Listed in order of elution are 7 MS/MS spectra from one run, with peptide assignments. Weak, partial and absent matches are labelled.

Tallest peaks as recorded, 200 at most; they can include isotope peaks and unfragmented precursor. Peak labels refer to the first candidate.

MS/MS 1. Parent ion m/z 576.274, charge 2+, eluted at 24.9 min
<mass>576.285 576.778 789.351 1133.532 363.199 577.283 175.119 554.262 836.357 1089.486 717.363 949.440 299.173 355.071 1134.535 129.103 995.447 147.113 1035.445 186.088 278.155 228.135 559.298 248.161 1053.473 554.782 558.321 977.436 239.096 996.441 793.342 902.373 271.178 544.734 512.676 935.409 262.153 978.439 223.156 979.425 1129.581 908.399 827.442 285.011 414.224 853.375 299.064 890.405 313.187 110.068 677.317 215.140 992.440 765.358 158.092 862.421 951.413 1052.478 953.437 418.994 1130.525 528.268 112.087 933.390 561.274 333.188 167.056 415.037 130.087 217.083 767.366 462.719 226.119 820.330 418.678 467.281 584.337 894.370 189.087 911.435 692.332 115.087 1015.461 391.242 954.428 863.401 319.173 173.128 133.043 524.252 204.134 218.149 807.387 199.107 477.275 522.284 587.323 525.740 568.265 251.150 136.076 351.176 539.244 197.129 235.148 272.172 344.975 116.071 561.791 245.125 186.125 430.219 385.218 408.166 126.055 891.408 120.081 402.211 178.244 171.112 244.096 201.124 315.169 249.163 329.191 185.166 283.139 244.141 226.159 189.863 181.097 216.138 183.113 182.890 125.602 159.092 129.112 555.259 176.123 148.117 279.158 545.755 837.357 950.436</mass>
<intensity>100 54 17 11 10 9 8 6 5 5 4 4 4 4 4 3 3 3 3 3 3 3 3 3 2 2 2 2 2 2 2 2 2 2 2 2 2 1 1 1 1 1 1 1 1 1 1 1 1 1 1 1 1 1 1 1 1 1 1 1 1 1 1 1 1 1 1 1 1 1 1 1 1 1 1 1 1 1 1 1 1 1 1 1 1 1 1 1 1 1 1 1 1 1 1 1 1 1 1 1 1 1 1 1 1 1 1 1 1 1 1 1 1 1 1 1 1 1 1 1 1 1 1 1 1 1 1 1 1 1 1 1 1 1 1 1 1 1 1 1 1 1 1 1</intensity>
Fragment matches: y1+ +R (175.119); y2+ +S (262.153); y3+ +T (363.199); y7+ (853.375); y8++ +A (462.719); y9+ +A (995.447); y10+ +G (1052.478); b3+ +VGA (228.135); b4+ +A (299.173); b8+ (789.351); b9+ +T (890.405); b10+ +S (977.436); y1-NH3+ (158.092); y2-H2O+ (244.141); y2-NH3+ (245.125); y7-NH3+ (836.357); y7-NH3++ (418.678); y10-NH3+ (1035.445); a2+ (129.103); a4+ (271.178); a10+ (949.440); imm R-NH3 (112.087); imm R (129.112); y1+ iso1 (176.123); y7-NH3+ iso1 (837.357); b9+ iso1 (891.408); a10+ iso1 (950.436); b10+ iso1 (978.439)
Top candidate: VGAAPQQDTSR plus a sodium ion in place of a proton (+21.982 Da), site not determined
Posterior probability: 0.90

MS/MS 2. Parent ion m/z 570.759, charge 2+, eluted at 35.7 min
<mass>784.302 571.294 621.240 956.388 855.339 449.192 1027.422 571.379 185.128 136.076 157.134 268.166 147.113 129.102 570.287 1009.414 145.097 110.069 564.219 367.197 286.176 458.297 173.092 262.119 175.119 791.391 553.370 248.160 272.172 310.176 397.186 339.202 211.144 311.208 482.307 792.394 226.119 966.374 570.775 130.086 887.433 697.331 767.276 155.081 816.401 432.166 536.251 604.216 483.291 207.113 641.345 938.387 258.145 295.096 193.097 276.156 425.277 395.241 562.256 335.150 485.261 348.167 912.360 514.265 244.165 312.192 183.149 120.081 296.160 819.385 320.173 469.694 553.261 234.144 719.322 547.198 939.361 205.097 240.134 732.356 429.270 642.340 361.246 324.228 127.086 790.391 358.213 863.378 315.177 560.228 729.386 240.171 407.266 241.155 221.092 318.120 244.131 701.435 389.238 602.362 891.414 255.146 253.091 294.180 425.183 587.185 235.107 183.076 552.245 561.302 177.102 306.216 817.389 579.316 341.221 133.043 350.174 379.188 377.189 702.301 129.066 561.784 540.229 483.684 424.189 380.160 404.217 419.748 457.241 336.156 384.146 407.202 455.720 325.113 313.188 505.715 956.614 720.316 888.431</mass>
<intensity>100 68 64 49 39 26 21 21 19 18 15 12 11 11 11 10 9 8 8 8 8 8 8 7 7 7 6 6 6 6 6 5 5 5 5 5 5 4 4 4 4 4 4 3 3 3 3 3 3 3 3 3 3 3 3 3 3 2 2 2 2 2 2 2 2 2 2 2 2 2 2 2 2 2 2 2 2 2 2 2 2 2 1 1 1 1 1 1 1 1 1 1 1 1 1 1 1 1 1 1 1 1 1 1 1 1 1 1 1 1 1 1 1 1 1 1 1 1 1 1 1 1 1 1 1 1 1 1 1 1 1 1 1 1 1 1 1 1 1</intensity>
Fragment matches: y1+ +R (175.119); y2+ +C(cam) (335.150); y3+ +N (449.192); y4+ +D (564.219); y5+ +G (621.240); y6+ +Y (784.302); y7+ +A (855.339); y8+ +T (956.388); y9+ +A (1027.422); b2+ +LA (185.128); b3+ +T (286.176); y2-NH3+ (318.120); y3-NH3+ (432.166); y5-NH3+ (604.216); y6-NH3+ (767.276); y6-NH3++ (384.146); y8-NH3+ (939.361); y8-H2O++ (469.694); y9-H2O+ (1009.414); b3-H2O+ (268.166); b4-H2O+ (339.202); a2+ (157.134); AT-CO internal (145.097); AT-H2O internal (155.081); AT internal (173.092); YG-CO internal (193.097); AY-CO internal (207.113); YG internal (221.092); AY internal (235.107); TAY internal (336.156); imm C(cam) (133.043); imm Y (136.076)
Top candidate: LATAYGDNC(cam)R
Posterior probability: 0.99
Specificity: one end was not made by the enzyme | Order not shown by the fragments: none

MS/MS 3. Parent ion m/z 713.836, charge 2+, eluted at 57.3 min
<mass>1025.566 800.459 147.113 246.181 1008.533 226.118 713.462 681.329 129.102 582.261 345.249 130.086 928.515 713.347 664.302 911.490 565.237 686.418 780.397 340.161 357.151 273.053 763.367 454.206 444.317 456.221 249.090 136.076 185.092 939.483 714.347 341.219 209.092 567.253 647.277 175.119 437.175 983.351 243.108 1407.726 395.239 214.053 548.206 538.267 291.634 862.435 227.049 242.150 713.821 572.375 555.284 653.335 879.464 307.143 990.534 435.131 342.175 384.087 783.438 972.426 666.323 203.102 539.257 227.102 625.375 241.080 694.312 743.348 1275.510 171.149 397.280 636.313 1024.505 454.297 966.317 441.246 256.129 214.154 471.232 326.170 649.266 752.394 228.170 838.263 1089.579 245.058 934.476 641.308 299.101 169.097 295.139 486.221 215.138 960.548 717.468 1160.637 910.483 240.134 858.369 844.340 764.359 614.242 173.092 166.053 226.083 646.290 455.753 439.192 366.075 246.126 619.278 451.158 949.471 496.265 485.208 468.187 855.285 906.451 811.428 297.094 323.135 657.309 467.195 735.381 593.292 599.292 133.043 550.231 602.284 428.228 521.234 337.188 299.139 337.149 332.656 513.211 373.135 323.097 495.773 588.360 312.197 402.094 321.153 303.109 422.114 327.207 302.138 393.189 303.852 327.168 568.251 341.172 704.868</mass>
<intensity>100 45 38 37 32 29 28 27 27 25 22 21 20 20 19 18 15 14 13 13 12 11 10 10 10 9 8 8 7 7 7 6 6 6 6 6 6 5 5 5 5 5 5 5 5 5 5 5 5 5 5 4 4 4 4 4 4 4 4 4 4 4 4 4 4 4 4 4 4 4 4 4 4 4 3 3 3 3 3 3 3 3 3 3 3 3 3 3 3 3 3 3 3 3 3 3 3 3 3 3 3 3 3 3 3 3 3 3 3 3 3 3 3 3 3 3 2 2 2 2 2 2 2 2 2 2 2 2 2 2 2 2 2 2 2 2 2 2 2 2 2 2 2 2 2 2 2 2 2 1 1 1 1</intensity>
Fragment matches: y1+ +K (147.113); y2+ +V (246.181); y3+ +V (345.249); y4+ +V (444.317); y5+ +Q (572.375); y6+ +N (686.418); y7+ +N (800.459); y8+ +Q (928.515); y9+ +P (1025.566); b2+ +C(pyrocam)E (273.053); b3+ +E (402.094); b7+ (855.285); b8+ +Q (983.351); y1-H2O+ (129.102); y1-NH3+ (130.086); y2-H2O+ (228.170); y7-NH3+ (783.438); y8-NH3+ (911.490); b3-H2O+ (384.087); b7-NH3+ (838.263); b8-NH3+ (966.317); a2+ (245.058); EP-H2O internal (209.092); PQ internal (226.118); EP internal (227.102); QN internal (243.108); PQN internal (340.161); NQV internal (342.175); QNN internal (357.151); NQVV internal (441.246); PQNN internal (454.206); NNQV internal (456.221); QNNQ internal (485.208); PQNNQ internal (582.261); PQNNQV internal (681.329)
Top candidate: C(pyrocam)EEPQNNQVVVK
Posterior probability: 0.75

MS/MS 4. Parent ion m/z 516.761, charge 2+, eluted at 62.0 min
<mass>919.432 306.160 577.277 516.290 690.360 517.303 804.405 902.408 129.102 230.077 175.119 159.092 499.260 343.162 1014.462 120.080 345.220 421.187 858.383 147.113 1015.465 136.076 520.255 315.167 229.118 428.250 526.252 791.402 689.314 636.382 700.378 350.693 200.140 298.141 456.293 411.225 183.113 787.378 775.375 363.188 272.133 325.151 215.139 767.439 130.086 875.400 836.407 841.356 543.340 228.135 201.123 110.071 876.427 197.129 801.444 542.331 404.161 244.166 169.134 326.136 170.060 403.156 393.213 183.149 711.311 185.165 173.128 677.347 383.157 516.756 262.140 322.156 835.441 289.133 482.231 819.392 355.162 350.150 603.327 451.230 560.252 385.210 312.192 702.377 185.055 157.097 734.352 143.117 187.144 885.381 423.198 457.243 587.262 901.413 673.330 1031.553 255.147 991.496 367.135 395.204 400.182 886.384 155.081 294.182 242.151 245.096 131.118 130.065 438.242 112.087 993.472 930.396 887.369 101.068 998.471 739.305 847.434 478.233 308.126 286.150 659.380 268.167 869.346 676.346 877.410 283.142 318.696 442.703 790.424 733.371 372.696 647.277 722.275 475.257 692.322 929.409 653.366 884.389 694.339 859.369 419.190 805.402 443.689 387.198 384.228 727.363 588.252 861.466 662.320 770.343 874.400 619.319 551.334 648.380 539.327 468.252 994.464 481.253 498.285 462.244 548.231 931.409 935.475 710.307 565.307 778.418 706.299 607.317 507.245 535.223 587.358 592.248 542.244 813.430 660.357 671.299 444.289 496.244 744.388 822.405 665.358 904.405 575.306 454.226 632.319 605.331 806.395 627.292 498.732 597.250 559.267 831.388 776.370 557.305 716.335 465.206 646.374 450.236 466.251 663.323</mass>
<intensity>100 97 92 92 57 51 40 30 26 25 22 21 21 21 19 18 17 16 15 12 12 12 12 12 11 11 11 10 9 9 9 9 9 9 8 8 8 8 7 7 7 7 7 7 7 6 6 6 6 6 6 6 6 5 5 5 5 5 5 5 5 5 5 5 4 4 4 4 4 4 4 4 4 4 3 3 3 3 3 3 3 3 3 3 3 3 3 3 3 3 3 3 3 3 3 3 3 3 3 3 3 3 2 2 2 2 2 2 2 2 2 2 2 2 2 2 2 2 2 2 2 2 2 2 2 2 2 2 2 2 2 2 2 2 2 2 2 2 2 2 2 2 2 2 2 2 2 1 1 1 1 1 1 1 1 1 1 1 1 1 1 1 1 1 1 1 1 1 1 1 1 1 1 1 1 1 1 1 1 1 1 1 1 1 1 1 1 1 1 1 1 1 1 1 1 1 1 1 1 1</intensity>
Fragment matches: y1+ +R (175.119); y2+ +M (306.160); y3+ +D (421.187); y4+ +V (520.255); y5+ +G (577.277); y6+ +L (690.360); y7+ +N (804.405); y8+ +N(deam) (919.432); b2+ +LN(deam) (229.118); b3+ +N (343.162); b7+ (727.363); y2-NH3+ (289.133); y3-NH3+ (404.161); y5-H2O+ (559.267); y5-NH3+ (560.252); y6-NH3+ (673.330); y7-NH3+ (787.378); y8-H2O+ (901.413); y8-NH3+ (902.408); b3-H2O+ (325.151); b3-NH3+ (326.136); b5-NH3+ (496.244); a2+ (201.123); a3+ (315.167); GV-CO internal (129.102); GV internal (157.097); NL-CO internal (200.140); NL internal (228.135); N(deam)N internal (230.077); NLGV internal (384.228); LGVD internal (385.210); N(deam)NLG internal (400.182); imm R-NH3 (112.087); y7+ iso1 (805.402)
Top candidate: LN(deam)NLGVDMR
Posterior probability: 0.99
Order not shown by the fragments: none

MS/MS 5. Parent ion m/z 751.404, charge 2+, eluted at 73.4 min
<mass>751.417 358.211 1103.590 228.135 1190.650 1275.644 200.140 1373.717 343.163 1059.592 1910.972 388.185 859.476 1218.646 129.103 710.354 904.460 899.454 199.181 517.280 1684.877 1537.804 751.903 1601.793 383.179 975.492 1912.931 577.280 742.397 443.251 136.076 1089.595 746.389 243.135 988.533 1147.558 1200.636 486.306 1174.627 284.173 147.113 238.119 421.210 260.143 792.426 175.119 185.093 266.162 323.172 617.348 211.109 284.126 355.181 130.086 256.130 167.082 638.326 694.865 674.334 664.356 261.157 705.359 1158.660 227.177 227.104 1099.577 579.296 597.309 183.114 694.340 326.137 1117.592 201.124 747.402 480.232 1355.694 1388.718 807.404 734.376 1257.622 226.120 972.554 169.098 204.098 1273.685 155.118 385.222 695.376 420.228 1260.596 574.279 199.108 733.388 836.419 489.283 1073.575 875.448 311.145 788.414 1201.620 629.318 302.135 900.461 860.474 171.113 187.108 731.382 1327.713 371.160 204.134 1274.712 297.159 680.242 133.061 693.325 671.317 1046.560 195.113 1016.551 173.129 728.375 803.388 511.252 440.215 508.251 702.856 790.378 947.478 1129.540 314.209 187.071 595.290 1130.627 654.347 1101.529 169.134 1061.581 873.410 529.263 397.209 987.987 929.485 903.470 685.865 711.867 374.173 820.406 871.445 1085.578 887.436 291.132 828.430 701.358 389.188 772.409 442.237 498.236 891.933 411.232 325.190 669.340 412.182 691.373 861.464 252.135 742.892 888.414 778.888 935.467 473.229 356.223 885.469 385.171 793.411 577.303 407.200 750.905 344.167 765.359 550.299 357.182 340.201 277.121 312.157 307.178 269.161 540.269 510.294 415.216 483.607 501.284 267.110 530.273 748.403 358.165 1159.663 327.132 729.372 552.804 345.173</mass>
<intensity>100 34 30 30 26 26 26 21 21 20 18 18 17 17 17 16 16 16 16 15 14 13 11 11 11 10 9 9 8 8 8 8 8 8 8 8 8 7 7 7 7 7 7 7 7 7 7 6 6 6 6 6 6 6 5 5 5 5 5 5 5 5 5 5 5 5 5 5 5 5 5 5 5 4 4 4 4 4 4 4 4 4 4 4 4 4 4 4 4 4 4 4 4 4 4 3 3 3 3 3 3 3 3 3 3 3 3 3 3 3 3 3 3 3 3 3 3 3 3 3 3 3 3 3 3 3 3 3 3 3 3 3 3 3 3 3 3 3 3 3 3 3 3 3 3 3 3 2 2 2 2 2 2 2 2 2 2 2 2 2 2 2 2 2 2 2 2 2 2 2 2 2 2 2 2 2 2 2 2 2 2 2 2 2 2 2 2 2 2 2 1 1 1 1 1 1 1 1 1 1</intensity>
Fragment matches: y1+ +K (147.113); y2+ +G (204.134); y3+ +G (261.157); y4+ +P (358.211); y5+ +K (486.306); y6+ +M (617.348); y7+ +E (746.389); y8+ +I (859.476); y9+ +I (972.554); y10+ +S (1059.592); y11+ +V (1158.660); y12+ +D (1273.685); b2+ +NL (228.135); b3+ +D (343.163); b4+ +V (442.237); b5+ +S (529.263); y1-H2O+ (129.103); y1-NH3+ (130.086); y2-NH3+ (187.108); y4-H2O+ (340.201); y7-H2O+ (728.375); b2-NH3+ (211.109); b3-NH3+ (326.137); b5-H2O+ (511.252); b13-NH3++ (669.340); a2+ (200.140); precursor-NH3++ (742.397); DVS-H2O internal (284.126); DVS internal (302.135); SII internal (314.209); IEM internal (374.173); EMK internal (389.188); SIIE internal (443.251); b3+ iso1 (344.167); b3+ iso2 (345.173); y7-H2O+ iso1 (729.372); precursor-NH3++ iso1 (742.892); y8+ iso1 (860.474); y11+ iso1 (1159.663)
Top candidate: NLDVSIIEMKPGGK via the M+1 peak
Posterior probability: 0.90
Order not shown by the fragments: N1-L2

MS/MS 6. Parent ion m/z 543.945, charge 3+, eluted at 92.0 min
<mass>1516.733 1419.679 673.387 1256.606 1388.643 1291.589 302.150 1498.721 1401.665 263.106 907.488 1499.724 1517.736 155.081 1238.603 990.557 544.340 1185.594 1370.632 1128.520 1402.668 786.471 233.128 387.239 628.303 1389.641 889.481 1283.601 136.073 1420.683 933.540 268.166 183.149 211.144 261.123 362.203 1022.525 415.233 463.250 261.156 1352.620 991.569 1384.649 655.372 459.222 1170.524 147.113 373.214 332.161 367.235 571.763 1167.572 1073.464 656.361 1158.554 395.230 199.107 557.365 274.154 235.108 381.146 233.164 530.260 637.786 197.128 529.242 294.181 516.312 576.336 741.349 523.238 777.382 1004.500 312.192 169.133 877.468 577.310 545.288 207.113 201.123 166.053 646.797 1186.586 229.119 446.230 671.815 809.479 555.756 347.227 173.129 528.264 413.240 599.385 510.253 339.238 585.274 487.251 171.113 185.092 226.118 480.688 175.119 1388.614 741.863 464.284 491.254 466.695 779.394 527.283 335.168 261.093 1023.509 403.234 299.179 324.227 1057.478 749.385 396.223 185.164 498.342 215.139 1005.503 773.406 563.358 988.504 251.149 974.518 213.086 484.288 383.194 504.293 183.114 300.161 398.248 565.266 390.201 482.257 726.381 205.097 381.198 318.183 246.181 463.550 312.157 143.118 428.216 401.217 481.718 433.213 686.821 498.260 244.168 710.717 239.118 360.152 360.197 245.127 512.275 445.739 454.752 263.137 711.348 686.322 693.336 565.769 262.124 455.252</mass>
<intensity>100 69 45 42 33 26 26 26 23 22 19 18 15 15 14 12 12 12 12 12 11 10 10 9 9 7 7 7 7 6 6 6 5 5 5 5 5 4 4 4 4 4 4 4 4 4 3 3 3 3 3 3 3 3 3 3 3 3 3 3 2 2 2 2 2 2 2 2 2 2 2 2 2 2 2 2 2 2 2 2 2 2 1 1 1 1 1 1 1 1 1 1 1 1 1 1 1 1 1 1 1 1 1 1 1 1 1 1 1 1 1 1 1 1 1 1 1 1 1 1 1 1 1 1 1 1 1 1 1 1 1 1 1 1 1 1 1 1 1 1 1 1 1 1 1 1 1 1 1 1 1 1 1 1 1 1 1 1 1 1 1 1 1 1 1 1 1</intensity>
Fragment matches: y1+ +K (147.113); y3+ +IS (347.227); y5+ +PI (557.365); y9+ (1022.525); y10+ +Y (1185.594); y11+ +A (1256.606); y12+ +Y (1419.679); y13+ +P (1516.733); b2+ +LP (211.144); b9+ (1073.464); b10+ +P (1170.524); b11+ +I (1283.601); y9-H2O+ (1004.500); y10-H2O+ (1167.572); y11-H2O+ (1238.603); y12-H2O+ (1401.665); y13-H2O+ (1498.721); a2+ (183.149); IS-CO internal (173.129); IS-H2O internal (183.114); IS internal (201.123); YA-CO internal (207.113); QP internal (226.118); PY-CO internal (233.128); YA internal (235.108); PY internal (261.123); PII internal (324.227); PYA internal (332.161); imm Y (136.073); PY internal iso1 (262.124); y9-H2O+ iso1 (1005.503); y12-H2O+ iso1 (1402.668); y12+ iso1 (1420.683); y13-H2O+ iso1 (1499.724); y13+ iso1 (1517.736)
Top candidate: LPYAYDALQPIISK + a calcium ion in place of two protons (+37.947 Da) (site open)
Posterior probability: 0.90

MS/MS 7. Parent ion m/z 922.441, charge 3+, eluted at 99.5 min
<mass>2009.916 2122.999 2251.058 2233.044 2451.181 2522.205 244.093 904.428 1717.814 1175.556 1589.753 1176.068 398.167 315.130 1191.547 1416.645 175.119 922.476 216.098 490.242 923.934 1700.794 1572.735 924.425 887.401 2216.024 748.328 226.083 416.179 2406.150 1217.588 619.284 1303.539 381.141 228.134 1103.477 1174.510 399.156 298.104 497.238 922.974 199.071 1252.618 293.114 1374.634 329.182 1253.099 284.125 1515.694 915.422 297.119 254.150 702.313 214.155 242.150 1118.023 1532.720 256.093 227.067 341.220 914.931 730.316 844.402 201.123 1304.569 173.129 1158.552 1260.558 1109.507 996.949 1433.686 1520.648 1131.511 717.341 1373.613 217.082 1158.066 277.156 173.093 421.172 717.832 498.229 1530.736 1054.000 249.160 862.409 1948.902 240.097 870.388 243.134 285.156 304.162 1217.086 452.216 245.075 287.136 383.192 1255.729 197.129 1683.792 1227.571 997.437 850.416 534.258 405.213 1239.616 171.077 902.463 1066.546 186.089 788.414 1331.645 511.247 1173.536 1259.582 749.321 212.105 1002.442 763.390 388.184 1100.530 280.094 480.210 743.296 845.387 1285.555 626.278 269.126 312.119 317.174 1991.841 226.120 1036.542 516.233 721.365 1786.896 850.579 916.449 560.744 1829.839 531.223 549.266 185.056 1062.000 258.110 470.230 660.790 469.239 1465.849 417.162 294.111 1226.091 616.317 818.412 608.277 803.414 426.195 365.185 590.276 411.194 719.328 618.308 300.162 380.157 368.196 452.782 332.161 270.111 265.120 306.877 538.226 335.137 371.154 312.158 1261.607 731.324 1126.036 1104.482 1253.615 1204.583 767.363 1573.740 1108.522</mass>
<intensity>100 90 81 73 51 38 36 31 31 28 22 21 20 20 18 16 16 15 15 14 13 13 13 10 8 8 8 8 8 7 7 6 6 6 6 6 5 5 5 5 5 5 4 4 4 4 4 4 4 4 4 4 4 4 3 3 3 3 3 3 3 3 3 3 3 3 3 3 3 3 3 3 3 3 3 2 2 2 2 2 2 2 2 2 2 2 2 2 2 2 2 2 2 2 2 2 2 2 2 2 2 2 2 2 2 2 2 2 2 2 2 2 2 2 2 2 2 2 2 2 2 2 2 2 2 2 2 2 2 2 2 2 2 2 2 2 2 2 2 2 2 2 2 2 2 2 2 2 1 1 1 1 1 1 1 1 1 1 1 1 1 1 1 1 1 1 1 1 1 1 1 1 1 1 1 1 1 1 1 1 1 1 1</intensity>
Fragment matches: y1+ +R (175.119); y2+ +E (304.162); y15++ (902.463); b2+ +NL (228.134); b3+ +T (329.182); b13+ (1589.753); b15++ +AF (904.428); b19++ (1131.511); y2-NH3+ (287.136); y10-H2O+ (1158.552); y15-NH3+ (1786.896); b3-NH3+ (312.158); b13-NH3+ (1572.735); b20-NH3++ (1173.536); b13-NH3+ iso1 (1573.740)
Top candidate: NLTQDC(cam)TEEKLKEAFEVFGTVER plus a sodium ion in place of a proton (+21.982 Da), site not determined
Posterior probability: 0.40

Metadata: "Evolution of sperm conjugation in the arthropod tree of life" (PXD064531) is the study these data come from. Sample conditions: organism: Cuerna striata; material: spermatostyles (pooled from several males); extract: SDS-PAGE gel slice, in-gel tryptic digest; fraction: gel slice 4. Protein cleavage by trypsin. Acquired on Orbitrap Fusion Lumos.